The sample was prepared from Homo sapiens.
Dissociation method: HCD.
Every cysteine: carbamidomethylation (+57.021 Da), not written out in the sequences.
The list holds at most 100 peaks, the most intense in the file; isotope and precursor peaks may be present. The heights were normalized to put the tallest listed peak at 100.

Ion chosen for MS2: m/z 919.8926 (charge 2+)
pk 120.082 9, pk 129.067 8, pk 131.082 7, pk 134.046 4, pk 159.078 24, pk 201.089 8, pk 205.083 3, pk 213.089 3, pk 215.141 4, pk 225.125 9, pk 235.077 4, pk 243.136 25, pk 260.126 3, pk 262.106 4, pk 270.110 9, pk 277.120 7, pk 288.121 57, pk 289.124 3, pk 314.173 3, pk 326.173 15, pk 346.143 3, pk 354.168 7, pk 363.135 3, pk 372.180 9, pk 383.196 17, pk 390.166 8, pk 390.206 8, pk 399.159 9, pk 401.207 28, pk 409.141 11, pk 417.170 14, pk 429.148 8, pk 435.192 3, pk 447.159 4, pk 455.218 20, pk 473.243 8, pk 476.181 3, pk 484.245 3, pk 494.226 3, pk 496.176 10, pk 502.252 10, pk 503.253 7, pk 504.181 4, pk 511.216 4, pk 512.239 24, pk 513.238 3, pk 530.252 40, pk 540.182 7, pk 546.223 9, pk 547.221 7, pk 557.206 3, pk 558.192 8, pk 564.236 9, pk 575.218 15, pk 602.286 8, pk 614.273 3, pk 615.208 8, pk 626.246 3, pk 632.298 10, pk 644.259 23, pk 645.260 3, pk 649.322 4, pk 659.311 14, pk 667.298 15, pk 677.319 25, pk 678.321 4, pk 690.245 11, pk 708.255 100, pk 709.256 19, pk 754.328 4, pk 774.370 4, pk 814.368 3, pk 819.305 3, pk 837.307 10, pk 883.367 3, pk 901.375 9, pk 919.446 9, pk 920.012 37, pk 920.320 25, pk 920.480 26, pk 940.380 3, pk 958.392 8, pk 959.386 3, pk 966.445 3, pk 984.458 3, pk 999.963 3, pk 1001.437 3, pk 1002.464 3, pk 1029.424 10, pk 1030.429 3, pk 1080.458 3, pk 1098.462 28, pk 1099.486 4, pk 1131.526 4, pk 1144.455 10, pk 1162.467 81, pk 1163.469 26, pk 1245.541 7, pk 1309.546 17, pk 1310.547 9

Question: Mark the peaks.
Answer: 120.082 is immonium F, 129.067 is int(GA), 131.082 is a2, 134.046 is y1, 159.078 is b2, 201.089 is int(AE), 205.083 is y2, 213.089 is int(PD), 215.141 is int(EL-CO), 225.125 is int(EL-H2O), 235.077 is int(SM(ox)), 243.136 is int(EL), 260.126 is a3, 262.106 is y3, 270.110 is b3-H2O, 277.120 is int(EF), 288.121 is b3, 289.124 is b3 isotope, 314.173 is int(AEL), 326.173 is int(PLD), 354.168 is int(ELE-H2O), 363.135 is int(SM(ox)GA), 372.180 is int(ELE), 383.196 is b4-H2O, 390.206 is int(LEF), 401.207 is b4, 409.141 is y4, 447.159 is int(PDSM(ox)), 455.218 is int(PLDE), 473.243 is int(FPLD), 496.176 is y5, 502.252 is a5, 504.181 is int(PDSM(ox)G), 512.239 is b5-H2O, 513.238 is b5-H2O isotope, 530.252 is b5, 575.218 is int(PDSM(ox)GA), 644.259 is y7-CH4SO, 645.260 is y7-CH4SO isotope, 649.322 is a6, 659.311 is b6-H2O, 667.298 is int(PLDEPD), 677.319 is b6, 678.321 is b6 isotope, 690.245 is y7-H2O, 708.255 is y7, 709.256 is y7 isotope, 774.370 is b7, 837.307 is y8, 1098.462 is y11-CH4SO, 1131.526 is b10, 1144.455 is y11-H2O, 1162.467 is y11, 1163.469 is y11 isotope, 1245.541 is y12-CH4SO, 1309.546 is y12, 1310.547 is y12 isotope

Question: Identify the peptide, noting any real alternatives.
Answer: SAELEFPLDEPDSM(ox)GAD
How sure: 0.99

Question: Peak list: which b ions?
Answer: b2, b3, b4, b5, b6, b7 and b10.